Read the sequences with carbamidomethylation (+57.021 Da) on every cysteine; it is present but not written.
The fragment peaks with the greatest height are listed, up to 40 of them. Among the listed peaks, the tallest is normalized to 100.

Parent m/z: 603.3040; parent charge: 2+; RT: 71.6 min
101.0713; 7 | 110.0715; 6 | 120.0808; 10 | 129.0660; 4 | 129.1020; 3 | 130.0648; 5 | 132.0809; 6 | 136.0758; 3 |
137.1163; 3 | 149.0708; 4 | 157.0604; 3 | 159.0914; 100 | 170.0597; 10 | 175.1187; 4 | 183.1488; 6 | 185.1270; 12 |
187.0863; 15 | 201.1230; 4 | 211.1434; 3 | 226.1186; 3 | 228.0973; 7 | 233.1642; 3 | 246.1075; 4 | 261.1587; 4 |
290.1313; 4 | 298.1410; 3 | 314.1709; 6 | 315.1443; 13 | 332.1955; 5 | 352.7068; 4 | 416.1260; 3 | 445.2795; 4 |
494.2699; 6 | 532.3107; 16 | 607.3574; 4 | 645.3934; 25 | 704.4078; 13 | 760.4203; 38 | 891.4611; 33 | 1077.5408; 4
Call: GAWMDLSIFR(+10) (99%)
Calculated monoisotopic mass: 1204.5938 Da
Precursor mass error: -0.3 ppm
Share of listed intensity explained: 69%
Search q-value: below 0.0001
Taxon: Homo sapiens
Stretches of unproven order: G1-A2
Annotated peaks:
185.1270  y1 +R(+10)
332.1955  y2 +F
445.2795  y3 +I
532.3107  y4 +S
645.3934  y5 +L
760.4203  y6 +D
891.4611  y7 +M
1077.5408  y8 +W
129.0660  b2 +GA
315.1443  b3 +W
101.0713  a2
201.1230  int(LS)
233.1642  int(IF-CO)
261.1587  int(IF)
120.0808  Imm-F
159.0914  Imm-W

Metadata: The sample under study is from Homo sapiens. Experimental condition: strain: HEK293T; material: nuclear extract pull-down; extract: mononucleosome pull-down, in-gel digest; bait: H2AK119ub1 mononucleosome and unmodified H2A mononucleosome mixed. Digestion protease: trypsin. These are HCD spectra acquired on Q Exactive.